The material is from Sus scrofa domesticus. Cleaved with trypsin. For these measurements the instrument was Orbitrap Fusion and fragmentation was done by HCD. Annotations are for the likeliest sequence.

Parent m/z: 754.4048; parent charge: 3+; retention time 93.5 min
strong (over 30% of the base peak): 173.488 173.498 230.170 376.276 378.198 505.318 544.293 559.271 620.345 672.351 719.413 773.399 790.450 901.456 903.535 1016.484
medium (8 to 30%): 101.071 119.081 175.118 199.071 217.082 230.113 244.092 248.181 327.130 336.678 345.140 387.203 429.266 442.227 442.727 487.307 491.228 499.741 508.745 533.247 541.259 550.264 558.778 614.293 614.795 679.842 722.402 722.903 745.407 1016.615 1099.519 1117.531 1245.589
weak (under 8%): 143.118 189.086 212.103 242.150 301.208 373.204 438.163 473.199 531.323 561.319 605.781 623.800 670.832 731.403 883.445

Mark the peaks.
  376.276 y1
  505.318 y2
  620.345 y3
  719.413 y4
  790.450 y5
  903.535 y6
  1016.615 y7
  301.208 b1
  429.266 b2
  544.293 b3
  672.351 b4
  773.399 b5
  901.456 b6
  1016.484 b7
  1117.531 b8
  1245.589 b9
  487.307 y2-H2O
  883.445 b6-H2O
  1099.519 b8-H2O
  745.407 a5
  189.086 internal DT-CO
  199.071 internal DT-H2O
  212.103 internal QT-H2O
  217.082 internal DT
  230.113 internal QT
  242.150 internal QL
  244.092 internal QD
  327.130 internal DQT-H2O
  345.140 internal DQT
  473.199 internal QDQT
  101.071 imm Q
  230.170 intact tag

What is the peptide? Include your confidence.
(+229.16)-AQDQTQDTQLIAVDEK(+229.16)
Reliability: 99%

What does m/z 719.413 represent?
At m/z 719.413: y4, corresponding to the last 4 residues (VDEK), charge 1+.

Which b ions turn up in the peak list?
b1, b2, b3, b4, b5, b6, b7, b8 and b9.

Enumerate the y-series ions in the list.
y1, y2, y3, y4, y5, y6 and y7.

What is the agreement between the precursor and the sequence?
The calculated m/z equals 754.4057; accordingly, the error equals -1.2 ppm.